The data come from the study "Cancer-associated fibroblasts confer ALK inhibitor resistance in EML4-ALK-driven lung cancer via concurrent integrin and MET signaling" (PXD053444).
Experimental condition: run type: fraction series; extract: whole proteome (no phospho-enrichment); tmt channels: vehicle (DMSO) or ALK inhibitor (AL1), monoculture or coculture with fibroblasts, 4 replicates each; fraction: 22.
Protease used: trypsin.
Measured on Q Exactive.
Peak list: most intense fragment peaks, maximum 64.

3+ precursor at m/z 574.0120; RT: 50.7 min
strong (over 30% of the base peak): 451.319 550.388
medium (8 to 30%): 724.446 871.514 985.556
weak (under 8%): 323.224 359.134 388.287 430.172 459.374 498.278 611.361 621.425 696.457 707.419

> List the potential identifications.
NNLRILFNNAVK(tmtpro)
Confidence: confident

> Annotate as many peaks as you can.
{"451.319": "y1", "498.278": "b4", "550.388": "y2", "611.361": "b5", "621.425": "y3", "707.419": "b6-17", "724.446": "b6", "871.514": "b7", "985.556": "b8"}

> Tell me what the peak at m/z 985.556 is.
m/z: 985.556 | Ion: b8 | Description: the first 8 residues (NNLRILFN), charge 1+

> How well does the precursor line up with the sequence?
A theoretical m/z of 574.0112 puts the error at +1.5 ppm.

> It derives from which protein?
Asparagine synthetase [glutamine-hydrolyzing] (ASNS, P08243), residues 233 to 244.

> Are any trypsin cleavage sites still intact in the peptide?
1 missed, following R4.